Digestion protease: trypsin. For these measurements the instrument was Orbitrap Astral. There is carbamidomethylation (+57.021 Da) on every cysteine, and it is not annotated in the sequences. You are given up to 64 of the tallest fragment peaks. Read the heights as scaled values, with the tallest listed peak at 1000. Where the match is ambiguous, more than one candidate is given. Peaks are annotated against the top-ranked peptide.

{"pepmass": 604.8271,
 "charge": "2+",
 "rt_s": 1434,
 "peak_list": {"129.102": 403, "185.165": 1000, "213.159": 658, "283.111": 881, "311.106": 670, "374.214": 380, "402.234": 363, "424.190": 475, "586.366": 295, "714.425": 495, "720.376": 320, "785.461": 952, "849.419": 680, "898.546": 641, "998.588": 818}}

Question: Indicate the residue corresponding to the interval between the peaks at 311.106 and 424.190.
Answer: With a residue mass of 113.084, leucine or isoleucine (L/I) matches the gap of 113.084.

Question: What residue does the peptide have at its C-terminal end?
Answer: Arginine, written R.

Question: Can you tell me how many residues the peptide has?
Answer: 10 residues in total.

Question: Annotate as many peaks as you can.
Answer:
mz,ion
185.17,int(LV-CO)
785.46,y7
283.11,a2
311.11,b2
213.16,int(LV)
898.55,y8
714.43,y6
424.19,b3
374.21,y3
586.37,y5

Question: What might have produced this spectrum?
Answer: M[+15.9949]YLAQLVAQR
Confidence in the match: 99%

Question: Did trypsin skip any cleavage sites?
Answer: None present.